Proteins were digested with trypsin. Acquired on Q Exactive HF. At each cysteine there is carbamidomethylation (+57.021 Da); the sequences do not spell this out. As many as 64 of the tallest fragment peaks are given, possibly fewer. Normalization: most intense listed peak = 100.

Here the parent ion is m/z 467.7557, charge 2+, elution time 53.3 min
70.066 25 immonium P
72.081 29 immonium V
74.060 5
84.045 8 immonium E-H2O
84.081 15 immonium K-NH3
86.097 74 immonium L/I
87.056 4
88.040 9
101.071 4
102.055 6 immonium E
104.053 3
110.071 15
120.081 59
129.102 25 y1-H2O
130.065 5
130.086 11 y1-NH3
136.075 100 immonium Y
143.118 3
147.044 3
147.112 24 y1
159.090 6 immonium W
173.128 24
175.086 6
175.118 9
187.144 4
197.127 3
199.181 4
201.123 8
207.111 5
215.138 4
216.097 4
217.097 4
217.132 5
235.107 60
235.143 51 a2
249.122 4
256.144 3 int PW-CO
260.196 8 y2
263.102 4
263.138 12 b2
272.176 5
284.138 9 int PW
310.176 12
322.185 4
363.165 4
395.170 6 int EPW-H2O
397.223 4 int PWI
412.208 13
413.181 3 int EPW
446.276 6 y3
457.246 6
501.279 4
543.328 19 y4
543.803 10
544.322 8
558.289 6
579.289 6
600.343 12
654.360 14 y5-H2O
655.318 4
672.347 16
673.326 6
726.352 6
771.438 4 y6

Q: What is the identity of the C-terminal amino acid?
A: Lysine, written K.

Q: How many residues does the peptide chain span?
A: Number of residues: 7.

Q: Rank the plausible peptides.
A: YVEPWIK
Estimated confidence: 0.99
Could also be: none in contention